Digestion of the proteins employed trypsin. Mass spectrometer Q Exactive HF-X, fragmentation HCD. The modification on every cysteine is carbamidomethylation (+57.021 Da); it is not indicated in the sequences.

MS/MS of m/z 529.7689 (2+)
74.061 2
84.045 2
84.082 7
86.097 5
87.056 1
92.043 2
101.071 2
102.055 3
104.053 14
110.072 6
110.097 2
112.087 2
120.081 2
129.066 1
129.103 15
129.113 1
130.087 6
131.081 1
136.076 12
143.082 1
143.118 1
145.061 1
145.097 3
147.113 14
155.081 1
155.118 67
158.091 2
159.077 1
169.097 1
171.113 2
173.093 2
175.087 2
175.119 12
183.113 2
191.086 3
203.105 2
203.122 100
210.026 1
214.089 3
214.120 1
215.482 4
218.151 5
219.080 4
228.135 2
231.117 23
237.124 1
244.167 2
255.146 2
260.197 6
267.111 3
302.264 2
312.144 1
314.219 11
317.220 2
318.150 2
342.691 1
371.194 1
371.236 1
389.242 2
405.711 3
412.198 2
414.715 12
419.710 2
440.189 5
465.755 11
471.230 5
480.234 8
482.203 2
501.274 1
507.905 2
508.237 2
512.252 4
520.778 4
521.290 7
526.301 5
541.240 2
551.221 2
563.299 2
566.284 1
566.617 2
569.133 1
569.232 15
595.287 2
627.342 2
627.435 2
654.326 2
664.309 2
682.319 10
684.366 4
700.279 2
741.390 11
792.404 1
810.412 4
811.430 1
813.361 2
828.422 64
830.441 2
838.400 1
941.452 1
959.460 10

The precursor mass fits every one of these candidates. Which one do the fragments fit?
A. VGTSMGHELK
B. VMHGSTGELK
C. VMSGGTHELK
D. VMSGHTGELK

Answer: C

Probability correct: 99%
Fragment assignments: T immonium at 74.061 | E-H2O immonium at 84.045 | K-NH3 immonium at 84.082 | L/I immonium at 86.097 | E immonium at 102.055 | M immonium at 104.053 | H immonium at 110.072 | y1-H2O at 129.103 | y1-NH3 at 130.087 | int. GT-CO at 131.081 | int. SG at 145.061 | y1 at 147.113 | int. GT at 159.077 | int. MS-CO at 191.086 | a2 at 203.122 | int. MS at 219.080 | b2 at 231.117 | y2 at 260.197 | int. HE at 267.111 | b3 at 318.150 | y6^2+ at 342.691 | y7^2+ at 371.194 | y3-H2O at 371.236 | y3 at 389.242 | y8-H2O^2+ at 405.711 | y8^2+ at 414.715 | y9-H2O^2+ at 471.230 | y9^2+ at 480.234 | y4 at 526.301 | y5 at 627.342 | y6 at 684.366 | y7 at 741.390 | y8-H2O at 810.412 | y8 at 828.422 | y9-H2O at 941.452 | y9 at 959.460